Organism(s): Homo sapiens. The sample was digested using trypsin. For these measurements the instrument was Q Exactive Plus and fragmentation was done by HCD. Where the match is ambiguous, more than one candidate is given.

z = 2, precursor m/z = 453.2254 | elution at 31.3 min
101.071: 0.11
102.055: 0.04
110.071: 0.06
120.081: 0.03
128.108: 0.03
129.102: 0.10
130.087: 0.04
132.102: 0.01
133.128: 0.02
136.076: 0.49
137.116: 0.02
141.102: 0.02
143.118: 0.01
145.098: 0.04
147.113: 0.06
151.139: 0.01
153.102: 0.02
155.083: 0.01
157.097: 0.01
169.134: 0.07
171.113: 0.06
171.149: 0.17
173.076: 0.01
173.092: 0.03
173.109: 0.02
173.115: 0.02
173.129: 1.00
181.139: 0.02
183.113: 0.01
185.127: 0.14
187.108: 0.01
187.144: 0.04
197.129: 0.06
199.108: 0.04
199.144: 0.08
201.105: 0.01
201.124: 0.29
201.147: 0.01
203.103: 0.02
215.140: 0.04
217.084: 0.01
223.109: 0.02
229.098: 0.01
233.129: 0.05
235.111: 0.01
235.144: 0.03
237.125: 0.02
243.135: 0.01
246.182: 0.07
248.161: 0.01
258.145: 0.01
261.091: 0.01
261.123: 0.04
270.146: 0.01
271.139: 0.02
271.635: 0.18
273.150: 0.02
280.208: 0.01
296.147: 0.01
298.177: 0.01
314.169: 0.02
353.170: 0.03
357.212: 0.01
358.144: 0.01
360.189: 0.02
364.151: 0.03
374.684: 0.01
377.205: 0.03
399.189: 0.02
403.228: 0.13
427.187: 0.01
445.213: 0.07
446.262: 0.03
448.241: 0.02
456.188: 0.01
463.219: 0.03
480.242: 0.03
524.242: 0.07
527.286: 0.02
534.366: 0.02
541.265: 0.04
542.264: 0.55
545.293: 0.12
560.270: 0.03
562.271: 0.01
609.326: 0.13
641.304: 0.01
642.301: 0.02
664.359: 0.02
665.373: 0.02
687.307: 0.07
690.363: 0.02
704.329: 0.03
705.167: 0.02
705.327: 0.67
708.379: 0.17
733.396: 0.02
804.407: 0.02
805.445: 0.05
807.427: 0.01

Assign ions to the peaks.
185.127 y1 +R[+10.0083], 314.169 y2 +E, 445.213 y3 +M, 542.264 y4 +P, 271.635 y4++, 705.327 y5 +Y, 353.170 y5++, 201.124 b2 +TV, 183.113 b2-H2O, 173.129 a2, 233.129 int. YP-CO, 261.091 int. ME, 261.123 int. YP, 358.144 int. PME, 360.189 int. VYP, 102.055 imm E, 136.076 imm Y

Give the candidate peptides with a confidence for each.
TVYPMER[+10.0083], 99%

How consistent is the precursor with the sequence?
Error +1.1 ppm vs. calculated m/z 453.2249.

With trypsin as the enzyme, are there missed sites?
None were missed.

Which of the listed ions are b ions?
b2.